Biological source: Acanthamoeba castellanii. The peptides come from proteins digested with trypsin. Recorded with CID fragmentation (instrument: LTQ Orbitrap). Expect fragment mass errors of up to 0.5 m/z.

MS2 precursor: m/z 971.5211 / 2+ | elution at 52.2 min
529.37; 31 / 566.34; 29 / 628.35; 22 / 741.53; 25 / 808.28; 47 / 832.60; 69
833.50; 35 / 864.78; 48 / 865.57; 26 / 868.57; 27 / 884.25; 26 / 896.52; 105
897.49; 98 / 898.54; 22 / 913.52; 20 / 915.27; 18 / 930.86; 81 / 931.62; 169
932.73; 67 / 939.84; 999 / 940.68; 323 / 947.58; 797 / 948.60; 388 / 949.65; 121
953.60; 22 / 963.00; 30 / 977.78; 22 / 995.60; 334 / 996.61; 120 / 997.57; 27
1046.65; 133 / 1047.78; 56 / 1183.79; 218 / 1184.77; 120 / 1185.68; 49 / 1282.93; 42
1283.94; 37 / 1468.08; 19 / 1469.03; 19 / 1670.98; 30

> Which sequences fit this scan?
ITIM[+15.9949]GGAVHVPGNLFFPR (very strong)

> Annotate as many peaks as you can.
947.58 is y8 | 948.60 is y8 M+1 | 995.60 is b10 | 1183.79 is y10 | 1046.65 is y9 | 1184.77 is y10 M+1 | 996.61 is b10 M+1 | 896.52 is b9 | 832.60 is y7-H2O | 1047.78 is y9 M+1 | 864.78 is y16++ | 1670.98 is b16 | 566.34 is y4 | 868.57 is a9 | 741.53 is b8-H2O

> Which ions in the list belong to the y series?
y4, y8, y9, y10 and y16.